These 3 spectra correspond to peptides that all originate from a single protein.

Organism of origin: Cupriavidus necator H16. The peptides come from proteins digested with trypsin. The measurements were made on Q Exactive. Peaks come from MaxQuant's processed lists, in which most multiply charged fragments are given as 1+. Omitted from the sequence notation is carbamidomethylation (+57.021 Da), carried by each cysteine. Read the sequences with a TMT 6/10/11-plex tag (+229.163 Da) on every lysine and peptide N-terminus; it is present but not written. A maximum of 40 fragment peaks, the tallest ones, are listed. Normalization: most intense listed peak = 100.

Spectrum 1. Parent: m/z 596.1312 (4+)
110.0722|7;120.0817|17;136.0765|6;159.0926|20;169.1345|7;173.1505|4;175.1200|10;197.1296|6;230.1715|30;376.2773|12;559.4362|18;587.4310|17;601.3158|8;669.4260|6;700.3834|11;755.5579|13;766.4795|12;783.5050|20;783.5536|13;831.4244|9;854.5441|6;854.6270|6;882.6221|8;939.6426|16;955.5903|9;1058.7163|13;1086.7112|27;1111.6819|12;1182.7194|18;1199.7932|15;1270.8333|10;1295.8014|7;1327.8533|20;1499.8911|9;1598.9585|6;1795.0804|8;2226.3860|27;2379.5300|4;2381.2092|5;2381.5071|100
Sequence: KPVVGFIAGVTAPPGKR
Confidence: secure, 99%
Other contenders: none in contention
Peak identities: 120.0817: imm(F); 169.1345: int(PV-CO); 175.1200: y1; 197.1296: int(PV); 230.1715: whole tag; 559.4362: a1; 587.4310: b1; 669.4260: y4-NH3; 755.5579: a3; 766.4795: y5-NH3; 783.5050: y5; 783.5536: b3; 854.5441: y6; 854.6270: a4; 882.6221: b4; 939.6426: b5; 955.5903: y7; 1058.7163: a6; 1086.7112: b6; 1111.6819: y9; 1182.7194: y10; 1199.7932: b7; 1270.8333: b8; 1295.8014: y11; 1327.8533: b9; 1499.8911: y13; 1598.9585: y14; 1795.0804: y16; 2381.5071: precursor

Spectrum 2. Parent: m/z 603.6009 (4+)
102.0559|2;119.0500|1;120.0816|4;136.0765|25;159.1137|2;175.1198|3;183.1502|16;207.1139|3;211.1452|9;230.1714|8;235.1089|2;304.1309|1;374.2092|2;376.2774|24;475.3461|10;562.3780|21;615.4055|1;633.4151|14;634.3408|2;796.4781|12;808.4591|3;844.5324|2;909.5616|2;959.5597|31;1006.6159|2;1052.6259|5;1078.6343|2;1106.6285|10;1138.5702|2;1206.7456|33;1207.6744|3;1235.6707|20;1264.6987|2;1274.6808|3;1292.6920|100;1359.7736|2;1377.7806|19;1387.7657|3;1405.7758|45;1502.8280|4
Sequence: KAGEDFEGIPIYASVK
Confidence: secure, 99%
Other contenders: none in contention
Peak identities: 102.0559: imm(E); 120.0816: imm(F); 136.0765: imm(Y); 183.1502: int(IP-CO); 207.1139: int(YA-CO); 211.1452: int(IP); 230.1714: whole tag; 235.1089: int(YA); 374.2092: int(PIY); 376.2774: y1; 475.3461: y2; 562.3780: y3; 615.4055: y4-H2O; 633.4151: y4; 796.4781: y5; 808.4591: b11++; 844.5324: b4; 909.5616: y6; 959.5597: b5; 1006.6159: y7; 1078.6343: a6; 1106.6285: b6; 1207.6744: a7; 1235.6707: b7; 1264.6987: a8; 1274.6808: b8-H2O; 1292.6920: b8; 1377.7806: a9; 1387.7657: b9-H2O; 1405.7758: b9; 1502.8280: b10

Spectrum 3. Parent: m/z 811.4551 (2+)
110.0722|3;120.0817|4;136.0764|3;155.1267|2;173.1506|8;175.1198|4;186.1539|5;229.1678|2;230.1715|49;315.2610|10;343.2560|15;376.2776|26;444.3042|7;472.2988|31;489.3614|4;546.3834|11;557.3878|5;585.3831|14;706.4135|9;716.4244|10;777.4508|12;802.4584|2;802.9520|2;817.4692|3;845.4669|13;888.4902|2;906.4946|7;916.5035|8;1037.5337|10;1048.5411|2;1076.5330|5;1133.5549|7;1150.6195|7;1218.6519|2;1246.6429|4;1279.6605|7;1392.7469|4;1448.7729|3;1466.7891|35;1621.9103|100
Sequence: LEIMEACGIK
Confidence: secure, 99%
Other contenders: none in contention
Peak identities: 230.1715: whole tag; 315.2610: a1; 343.2560: b1; 376.2776: y1; 444.3042: a2; 472.2988: b2; 489.3614: y2; 546.3834: y3; 557.3878: a3; 585.3831: b3; 706.4135: y4; 716.4244: b4; 777.4508: y5; 802.4584: precursor-H2O++; 802.9520: precursor-NH3++; 817.4692: a5; 845.4669: b5; 888.4902: y6-H2O; 906.4946: y6; 916.5035: b6; 1037.5337: y7; 1048.5411: a7; 1076.5330: b7; 1133.5549: b8; 1150.6195: y8; 1218.6519: a9; 1246.6429: b9; 1279.6605: y9; 1621.9103: precursor

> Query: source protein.
Succinate--CoA ligase [ADP-forming] subunit alpha (sucD, Q0KE74).

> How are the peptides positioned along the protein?
KAGEDFEGIPIYASVK (46-61), KPVVGFIAGVTAPPGKR (233-249), LEIMEACGIK (268-277).

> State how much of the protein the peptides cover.
The coverage comes to 43 of 293 residues, or 15%.